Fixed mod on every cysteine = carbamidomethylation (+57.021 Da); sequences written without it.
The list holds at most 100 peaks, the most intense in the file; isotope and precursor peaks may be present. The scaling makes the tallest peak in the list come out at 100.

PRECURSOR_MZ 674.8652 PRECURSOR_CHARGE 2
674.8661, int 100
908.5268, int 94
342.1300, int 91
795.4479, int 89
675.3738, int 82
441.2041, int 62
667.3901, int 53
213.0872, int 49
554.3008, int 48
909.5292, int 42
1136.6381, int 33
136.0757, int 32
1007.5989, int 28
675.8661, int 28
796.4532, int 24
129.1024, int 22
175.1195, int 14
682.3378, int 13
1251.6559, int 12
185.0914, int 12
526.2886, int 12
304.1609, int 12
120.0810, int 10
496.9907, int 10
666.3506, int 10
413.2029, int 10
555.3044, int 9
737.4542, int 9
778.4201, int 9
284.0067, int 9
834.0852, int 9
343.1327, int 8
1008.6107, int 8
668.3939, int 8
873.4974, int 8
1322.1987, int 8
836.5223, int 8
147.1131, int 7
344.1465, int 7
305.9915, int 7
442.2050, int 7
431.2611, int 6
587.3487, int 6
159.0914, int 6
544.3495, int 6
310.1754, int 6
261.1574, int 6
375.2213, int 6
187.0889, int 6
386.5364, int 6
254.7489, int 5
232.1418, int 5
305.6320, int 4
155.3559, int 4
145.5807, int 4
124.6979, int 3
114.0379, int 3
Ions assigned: [(175.1195, "y1"), (185.0914, "a2"), (213.0872, "b2"), (304.1609, "y2"), (342.1300, "b3"), (343.1327, "b3 isotope"), (344.1465, "internal DEV"), (413.2029, "a4"), (441.2041, "b4"), (442.2050, "b4 isotope"), (554.3008, "y4"), (555.3044, "y4 isotope"), (666.3506, "p-NH3^2"), (667.3901, "y5"), (668.3939, "y5 isotope"), (674.8661, "p^2"), (675.3738, "p^2 isotope"), (682.3378, "b6"), (778.4201, "y6-NH3"), (795.4479, "y6"), (796.4532, "y6 isotope"), (908.5268, "b8"), (909.5292, "b8 isotope"), (1007.5989, "y8"), (1008.6107, "y8 isotope"), (1136.6381, "y9"), (1251.6559, "y10")]
Proposed peptide: PDEVLQLIHER
Est. probability: 99%
Modified residues: none; Precursor mass error: +0.9 ppm; Cleavages seen: 10 of 10; Source protein: Mitochondrial tRNA methylthiotransferase CDK5RAP1 (CDK5RAP1, Q96SZ6); Location: 381-391; Protein's organism: Homo sapiens

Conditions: Sampled organism(s): Homo sapiens. MS/MS fragmentation: HCD.